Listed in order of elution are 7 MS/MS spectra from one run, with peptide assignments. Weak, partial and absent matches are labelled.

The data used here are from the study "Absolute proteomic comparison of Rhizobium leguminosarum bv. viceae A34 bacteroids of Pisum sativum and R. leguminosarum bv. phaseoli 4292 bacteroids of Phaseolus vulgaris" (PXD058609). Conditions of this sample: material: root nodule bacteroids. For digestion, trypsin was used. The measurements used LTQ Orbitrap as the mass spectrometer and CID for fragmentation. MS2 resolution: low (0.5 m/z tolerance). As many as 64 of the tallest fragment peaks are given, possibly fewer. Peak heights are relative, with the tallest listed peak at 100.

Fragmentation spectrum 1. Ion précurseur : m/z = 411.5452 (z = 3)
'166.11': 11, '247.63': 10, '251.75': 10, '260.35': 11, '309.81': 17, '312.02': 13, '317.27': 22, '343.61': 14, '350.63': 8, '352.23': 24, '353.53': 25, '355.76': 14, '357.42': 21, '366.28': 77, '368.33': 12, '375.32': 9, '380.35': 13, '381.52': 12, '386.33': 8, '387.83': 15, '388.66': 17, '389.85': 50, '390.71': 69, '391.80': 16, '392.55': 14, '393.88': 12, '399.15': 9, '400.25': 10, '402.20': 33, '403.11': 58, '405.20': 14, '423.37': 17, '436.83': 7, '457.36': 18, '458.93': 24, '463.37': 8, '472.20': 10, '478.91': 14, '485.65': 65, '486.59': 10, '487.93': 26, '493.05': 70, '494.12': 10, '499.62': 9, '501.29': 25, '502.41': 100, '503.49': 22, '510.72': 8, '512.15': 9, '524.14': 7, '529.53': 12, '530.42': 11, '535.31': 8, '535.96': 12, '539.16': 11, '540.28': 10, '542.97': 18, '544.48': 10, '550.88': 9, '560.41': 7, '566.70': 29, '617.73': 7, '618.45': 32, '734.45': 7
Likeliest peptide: RAM[Oxidation]NEINAAAR
P(correct): 99%
Lower-ranked matches: none close
Mods: oxidation on M3; Theoretical neutral mass: 1231.6092 Da
Fragment assignments: 251.75 = y5 2+, 309.81 = b5 2+, 317.27 = y3, 366.28 = b6 2+, 375.32 = b3, 423.37 = b7 2+, 458.93 = b8 2+, 502.41 = y5, 539.16 = y10 2+, 618.45 = b5

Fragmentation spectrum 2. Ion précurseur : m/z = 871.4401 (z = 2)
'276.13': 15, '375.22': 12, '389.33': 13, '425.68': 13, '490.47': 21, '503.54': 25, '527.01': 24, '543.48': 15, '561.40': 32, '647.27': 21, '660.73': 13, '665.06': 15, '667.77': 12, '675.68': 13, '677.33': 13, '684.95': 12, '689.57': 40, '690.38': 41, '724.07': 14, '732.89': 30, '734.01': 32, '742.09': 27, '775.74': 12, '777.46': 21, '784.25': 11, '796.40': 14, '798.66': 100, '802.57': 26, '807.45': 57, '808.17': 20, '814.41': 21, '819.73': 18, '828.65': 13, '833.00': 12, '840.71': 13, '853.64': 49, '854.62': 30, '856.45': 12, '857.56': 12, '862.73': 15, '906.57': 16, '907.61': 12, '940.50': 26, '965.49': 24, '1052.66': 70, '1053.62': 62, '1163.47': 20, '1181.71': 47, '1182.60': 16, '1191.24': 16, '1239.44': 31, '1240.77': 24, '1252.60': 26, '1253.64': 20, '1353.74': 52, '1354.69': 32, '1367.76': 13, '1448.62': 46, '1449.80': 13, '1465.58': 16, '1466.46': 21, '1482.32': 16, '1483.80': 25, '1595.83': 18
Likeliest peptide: MKETAESYLGEKVEK
P(correct): 98%
Lower-ranked matches: none close
Mods: none; Theoretical neutral mass: 1740.8604 Da; Source protein: Chaperone protein DnaK (dnaK, O33528)
Fragment assignments: 276.13 = y2, 375.22 = y3, 389.33 = b3, 490.47 = b4, 503.54 = y4, 527.01 = y9 2+, 543.48 = b5-H2O, 561.40 = b5, 689.57 = y6, 690.38 = b6, 734.01 = b13 2+, 742.09 = y13 2+, 777.46 = b7, 798.66 = b14 2+, 802.57 = y7, 862.73 = precursor-H2O 2+, 940.50 = b8, 965.49 = y8, 1052.66 = y9, 1181.71 = y10, 1182.60 = y10 M+1, 1252.60 = y11, 1253.64 = y11 M+1, 1353.74 = y12, 1354.69 = y12 M+1, 1367.76 = b12, 1595.83 = b14

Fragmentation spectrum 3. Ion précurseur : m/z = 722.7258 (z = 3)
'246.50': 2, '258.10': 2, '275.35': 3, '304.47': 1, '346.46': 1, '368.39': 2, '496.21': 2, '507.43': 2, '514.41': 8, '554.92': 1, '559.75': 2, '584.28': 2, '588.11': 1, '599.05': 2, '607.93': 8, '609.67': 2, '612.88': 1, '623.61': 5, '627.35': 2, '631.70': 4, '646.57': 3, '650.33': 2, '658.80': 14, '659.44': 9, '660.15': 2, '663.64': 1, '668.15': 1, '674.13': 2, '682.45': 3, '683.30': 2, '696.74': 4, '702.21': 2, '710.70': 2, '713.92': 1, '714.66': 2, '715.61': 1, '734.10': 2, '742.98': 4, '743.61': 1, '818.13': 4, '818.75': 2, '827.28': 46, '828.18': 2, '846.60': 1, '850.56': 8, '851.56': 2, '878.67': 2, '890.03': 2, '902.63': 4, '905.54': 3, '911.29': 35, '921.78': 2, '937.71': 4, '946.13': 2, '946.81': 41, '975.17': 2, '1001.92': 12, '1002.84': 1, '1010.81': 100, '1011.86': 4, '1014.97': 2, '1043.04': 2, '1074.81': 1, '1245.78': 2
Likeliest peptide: VIKAPPPATDSPAAPAPAPAAQQ
P(correct): 90%
Lower-ranked matches: none close
Mods: none; Theoretical neutral mass: 2165.1481 Da
Fragment assignments: 275.35 = y2, 514.41 = y5, 623.61 = b13 2+, 658.80 = b14 2+, 682.45 = y7, 734.10 = b16-H2O 2+, 742.98 = b16 2+, 818.13 = b18-H2O 2+, 827.28 = b18 2+, 850.56 = y9, 851.56 = y9 M+1, 911.29 = b20 2+, 937.71 = b21-H2O 2+, 946.81 = b21 2+, 1001.92 = b22-H2O 2+, 1010.81 = b22 2+

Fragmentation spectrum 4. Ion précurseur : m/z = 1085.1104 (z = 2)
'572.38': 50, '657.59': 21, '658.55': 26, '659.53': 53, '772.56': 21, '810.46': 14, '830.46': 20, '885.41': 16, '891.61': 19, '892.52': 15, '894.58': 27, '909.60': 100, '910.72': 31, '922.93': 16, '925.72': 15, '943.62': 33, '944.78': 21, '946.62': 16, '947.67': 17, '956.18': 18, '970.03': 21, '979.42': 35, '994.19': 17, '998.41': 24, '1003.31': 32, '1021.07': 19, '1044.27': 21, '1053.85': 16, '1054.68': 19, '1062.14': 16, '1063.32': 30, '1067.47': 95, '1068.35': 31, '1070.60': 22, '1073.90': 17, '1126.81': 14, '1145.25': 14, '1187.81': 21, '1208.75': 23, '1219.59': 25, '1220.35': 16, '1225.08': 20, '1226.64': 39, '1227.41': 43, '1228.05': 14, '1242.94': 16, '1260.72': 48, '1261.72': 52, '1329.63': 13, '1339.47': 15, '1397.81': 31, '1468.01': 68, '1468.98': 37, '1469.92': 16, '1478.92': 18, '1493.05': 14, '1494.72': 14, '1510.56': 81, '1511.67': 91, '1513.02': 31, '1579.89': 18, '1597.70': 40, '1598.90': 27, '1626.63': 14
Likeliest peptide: VLGLFGDKITTDHISPAGSIK
P(correct): 90%
Lower-ranked matches: none close
Mods: none; Theoretical neutral mass: 2168.1841 Da; Source protein: Aconitate hydratase (acnA, A0A8G2J1S1)
Fragment assignments: 572.38 = y6, 659.53 = y7, 772.56 = y8, 830.46 = b8, 891.61 = y9-H2O, 909.60 = y9, 910.72 = y9 M+1, 943.62 = b9, 944.78 = b9 M+1, 1226.64 = y12, 1260.72 = b12, 1397.81 = b13, 1468.01 = y14, 1468.98 = y14 M+1, 1579.89 = b15-H2O

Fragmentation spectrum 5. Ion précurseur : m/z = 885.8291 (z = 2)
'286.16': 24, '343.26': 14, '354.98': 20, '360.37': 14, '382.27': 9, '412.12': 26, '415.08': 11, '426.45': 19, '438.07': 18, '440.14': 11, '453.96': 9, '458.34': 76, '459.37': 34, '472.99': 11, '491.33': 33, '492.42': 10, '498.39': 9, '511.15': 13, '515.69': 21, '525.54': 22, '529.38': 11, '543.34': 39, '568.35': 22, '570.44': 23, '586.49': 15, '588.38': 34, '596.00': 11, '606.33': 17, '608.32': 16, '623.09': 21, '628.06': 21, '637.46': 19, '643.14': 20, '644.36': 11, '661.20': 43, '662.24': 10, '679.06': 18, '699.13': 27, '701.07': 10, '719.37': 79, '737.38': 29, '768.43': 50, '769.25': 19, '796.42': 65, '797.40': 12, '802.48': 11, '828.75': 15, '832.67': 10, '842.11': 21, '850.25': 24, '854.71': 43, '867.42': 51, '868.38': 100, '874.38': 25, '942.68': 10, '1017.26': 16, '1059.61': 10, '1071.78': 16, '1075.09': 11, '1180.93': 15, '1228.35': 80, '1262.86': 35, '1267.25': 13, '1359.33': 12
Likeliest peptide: DAPAGMPGGMGGMGGMDMM
P(correct): 30%
Lower-ranked matches: none close
Fragment assignments: 354.98 = b4, 412.12 = b5, 543.34 = b6, 1017.26 = y10, 1228.35 = y13, 1359.33 = y14

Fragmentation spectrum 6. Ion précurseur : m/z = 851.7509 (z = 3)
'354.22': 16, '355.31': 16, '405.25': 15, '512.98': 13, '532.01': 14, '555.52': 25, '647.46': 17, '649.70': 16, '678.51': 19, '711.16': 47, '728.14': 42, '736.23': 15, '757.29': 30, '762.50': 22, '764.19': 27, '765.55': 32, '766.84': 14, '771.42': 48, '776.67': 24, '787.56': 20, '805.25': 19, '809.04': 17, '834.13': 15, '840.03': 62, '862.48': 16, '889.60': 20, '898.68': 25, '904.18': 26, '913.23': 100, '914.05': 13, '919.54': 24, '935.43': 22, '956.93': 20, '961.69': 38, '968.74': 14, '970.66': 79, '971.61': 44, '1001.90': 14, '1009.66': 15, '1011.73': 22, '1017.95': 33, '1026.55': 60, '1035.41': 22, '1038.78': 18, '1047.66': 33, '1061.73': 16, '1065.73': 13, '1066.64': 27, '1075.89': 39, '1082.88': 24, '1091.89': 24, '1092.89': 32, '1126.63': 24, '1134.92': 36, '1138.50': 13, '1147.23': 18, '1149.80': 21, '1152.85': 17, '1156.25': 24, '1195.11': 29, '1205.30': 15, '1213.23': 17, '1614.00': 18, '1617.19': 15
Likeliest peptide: EIELEDKFENMGAQMVREVASK
P(correct): 85%
Lower-ranked matches: none close
Mods: none; Theoretical neutral mass: 2552.2251 Da
Fragment assignments: 354.22 = b3-H2O, 647.46 = y17 3+, 711.16 = y13 2+, 728.14 = y19 3+, 771.42 = y20 3+ or y7-NH3, 809.04 = b14-H2O 2+ or y21 3+, 840.03 = y15-H2O 2+, 904.18 = y16-H2O 2+, 913.23 = y16 2+, 919.54 = y8, 961.69 = y17-H2O 2+, 970.66 = y17 2+, 1035.41 = y18 2+, 1047.66 = y9, 1066.64 = b18-H2O 2+, 1075.89 = b18 2+, 1091.89 = y19 2+, 1147.23 = y20-H2O 2+, 1156.25 = y20 2+, 1195.11 = b21-H2O 2+

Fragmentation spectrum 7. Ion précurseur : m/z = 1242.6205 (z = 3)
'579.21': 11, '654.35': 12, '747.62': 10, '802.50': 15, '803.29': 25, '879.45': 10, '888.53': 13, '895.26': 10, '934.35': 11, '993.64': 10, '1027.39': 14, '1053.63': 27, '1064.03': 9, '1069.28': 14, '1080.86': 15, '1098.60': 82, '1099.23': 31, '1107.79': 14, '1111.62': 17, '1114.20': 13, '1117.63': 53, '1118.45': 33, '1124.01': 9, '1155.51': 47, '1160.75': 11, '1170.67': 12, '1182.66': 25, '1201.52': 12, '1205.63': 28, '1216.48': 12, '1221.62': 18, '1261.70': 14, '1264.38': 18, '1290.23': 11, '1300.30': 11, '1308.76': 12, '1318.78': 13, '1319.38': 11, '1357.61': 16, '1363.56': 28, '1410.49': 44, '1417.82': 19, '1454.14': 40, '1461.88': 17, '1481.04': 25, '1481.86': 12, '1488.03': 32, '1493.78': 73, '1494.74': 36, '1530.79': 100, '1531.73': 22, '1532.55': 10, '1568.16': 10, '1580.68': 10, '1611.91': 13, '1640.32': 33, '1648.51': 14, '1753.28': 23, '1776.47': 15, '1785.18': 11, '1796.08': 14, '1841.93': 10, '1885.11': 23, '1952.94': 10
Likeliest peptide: FTQAGSEVSALLGRIPSAVGYQPTLATDMGQM[Oxidation]QER
P(correct): 85%
Lower-ranked matches: FTQAGSEVSALLGRIPSAVGYQPTLATDM[Oxidation]GQMQER, probability 5%
Mods: oxidation on M32; Theoretical neutral mass: 3724.8189 Da; Source protein: ATP synthase subunit beta (atpD, B5ZSN7)
Fragment assignments (first sequence): 579.21 = y4, 747.62 = y13 2+, 802.50 = b8-H2O, 879.45 = y24 3+ or a9, 1098.60 = y20 2+, 1111.62 = y9, 1155.51 = y21 2+, 1182.66 = y10, 1216.48 = b24 2+, 1261.70 = b13 or y23 2+, 1410.49 = y26 2+, 1417.82 = b14, 1454.14 = y27 2+, 1493.78 = y13, 1494.74 = y13 M+1, 1530.79 = b15, 1531.73 = b15 M+1, 1568.16 = y29 2+, 1776.47 = b34 2+, 1841.93 = y16, 1885.11 = b19